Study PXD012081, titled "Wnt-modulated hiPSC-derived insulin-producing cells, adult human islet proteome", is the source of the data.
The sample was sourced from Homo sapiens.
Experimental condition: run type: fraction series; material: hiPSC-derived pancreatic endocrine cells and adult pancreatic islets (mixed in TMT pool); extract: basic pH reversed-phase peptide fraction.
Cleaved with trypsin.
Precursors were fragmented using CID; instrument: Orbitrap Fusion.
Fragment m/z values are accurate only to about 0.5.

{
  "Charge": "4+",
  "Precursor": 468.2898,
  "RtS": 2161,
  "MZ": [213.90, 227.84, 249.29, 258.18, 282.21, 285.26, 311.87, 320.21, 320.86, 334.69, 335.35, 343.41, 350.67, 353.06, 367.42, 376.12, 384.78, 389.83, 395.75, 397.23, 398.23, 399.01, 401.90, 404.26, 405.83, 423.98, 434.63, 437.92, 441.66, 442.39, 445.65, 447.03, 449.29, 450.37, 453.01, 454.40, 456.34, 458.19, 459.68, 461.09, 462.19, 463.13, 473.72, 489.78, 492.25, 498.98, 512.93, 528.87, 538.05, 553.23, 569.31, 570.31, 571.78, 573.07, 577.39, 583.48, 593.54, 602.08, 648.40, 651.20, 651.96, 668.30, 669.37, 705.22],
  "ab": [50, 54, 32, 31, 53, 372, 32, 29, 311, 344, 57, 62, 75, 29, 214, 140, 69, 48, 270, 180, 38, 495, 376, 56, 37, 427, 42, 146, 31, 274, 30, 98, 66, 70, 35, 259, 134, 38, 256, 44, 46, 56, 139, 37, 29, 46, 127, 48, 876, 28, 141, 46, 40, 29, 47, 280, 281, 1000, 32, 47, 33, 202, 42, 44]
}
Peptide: (tmt)-SHDVQEVLK(tmt)K(tmt) - 0.99
Modified residues: a TMT 6/10/11-plex tag on the N-terminus, a TMT 6/10/11-plex tag on K9 and a TMT 6/10/11-plex tag on K10
Calculated mass: 1869.1292 Da
Mass error: +0.5 ppm
Explained intensity: 55%
Bond coverage: 6 of 9
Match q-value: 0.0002
From protein: RNA-binding protein 27 (RBM27, Q9P2N5)
Protein positions: 806-815
Organism: Homo sapiens
Precursor neutral mass: 1869.130 Da
Residues the ladder does not order: S1-D3, E6-V7
Peaks accounted for:
ion	m/z
b3^2	285.26
b4^2	334.69
y2^2	367.42
y1	376.12
b5^2	399.01
y6^3	401.90
y3^2	423.98
b2 or b6-H2O^2	454.40
b7^2	512.93
y5^2	538.05
b3 or b8^2	569.31
y6^2	602.08
b4	668.30
b4 isotope	669.37